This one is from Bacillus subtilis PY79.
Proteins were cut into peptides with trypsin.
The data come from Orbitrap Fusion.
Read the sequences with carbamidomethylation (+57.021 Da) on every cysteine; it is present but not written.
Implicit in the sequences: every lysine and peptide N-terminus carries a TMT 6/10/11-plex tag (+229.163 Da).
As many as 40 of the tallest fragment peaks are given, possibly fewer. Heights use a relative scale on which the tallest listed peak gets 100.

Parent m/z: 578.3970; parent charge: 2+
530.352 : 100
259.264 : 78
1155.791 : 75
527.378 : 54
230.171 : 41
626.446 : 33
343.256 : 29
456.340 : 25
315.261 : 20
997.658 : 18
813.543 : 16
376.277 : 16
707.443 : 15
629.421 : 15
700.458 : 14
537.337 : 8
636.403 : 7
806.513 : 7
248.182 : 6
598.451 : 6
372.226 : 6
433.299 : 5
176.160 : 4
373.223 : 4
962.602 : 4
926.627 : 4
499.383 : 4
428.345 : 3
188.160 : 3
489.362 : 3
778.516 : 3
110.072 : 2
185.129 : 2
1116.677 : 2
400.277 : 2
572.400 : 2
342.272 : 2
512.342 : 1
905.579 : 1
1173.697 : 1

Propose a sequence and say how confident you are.
IIAVPGK (almost certain)

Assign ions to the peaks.
530.352 = y3; 1155.791 = prec; 527.378 = b3; 230.171 = whole tag; 626.446 = b4; 343.256 = b1; 456.340 = b2; 315.261 = a1; 813.543 = y6; 376.277 = y1; 629.421 = y4; 700.458 = y5; 598.451 = a4; 433.299 = y2; 499.383 = a3; 428.345 = a2; 185.129 = int. IA; 512.342 = y3-H2O